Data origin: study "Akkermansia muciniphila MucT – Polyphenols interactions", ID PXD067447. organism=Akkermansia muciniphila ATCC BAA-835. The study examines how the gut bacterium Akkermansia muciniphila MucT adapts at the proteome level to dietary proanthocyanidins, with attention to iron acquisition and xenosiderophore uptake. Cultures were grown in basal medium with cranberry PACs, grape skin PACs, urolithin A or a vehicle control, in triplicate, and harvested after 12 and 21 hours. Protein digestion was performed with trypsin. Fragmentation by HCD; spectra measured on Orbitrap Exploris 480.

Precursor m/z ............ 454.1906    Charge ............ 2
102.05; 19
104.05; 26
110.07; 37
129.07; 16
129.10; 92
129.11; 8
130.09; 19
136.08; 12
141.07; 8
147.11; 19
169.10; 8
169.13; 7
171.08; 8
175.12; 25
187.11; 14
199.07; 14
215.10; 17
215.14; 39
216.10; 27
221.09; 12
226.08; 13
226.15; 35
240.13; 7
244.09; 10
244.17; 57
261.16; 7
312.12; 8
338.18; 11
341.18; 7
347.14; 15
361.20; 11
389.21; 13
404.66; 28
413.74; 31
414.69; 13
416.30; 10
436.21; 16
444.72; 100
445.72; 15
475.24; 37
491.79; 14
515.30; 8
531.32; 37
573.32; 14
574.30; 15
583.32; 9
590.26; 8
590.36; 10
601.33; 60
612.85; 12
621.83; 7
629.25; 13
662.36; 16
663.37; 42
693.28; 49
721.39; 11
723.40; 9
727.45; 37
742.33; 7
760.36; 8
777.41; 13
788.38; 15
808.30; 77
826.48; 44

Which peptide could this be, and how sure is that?
VDCDHYR [99%]

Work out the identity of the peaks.
110.07: imm. H | 129.11: imm. R | 136.08: imm. Y | 175.12: y1 | 187.11: a2 | 215.10: b2 | 338.18: y2 | 347.14: y5²⁺ | 404.66: y6²⁺ | 475.24: y3 | 693.28: y5 | 808.30: y6

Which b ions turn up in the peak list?
b2.

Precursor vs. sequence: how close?
With a calculated m/z of 454.1900, the error comes to +1.4 ppm.

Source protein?
Single-stranded DNA-binding protein (CXU22_04995, A0A2N8HDK0), residues 76 to 82 (not unique: other genes encoding it, 1).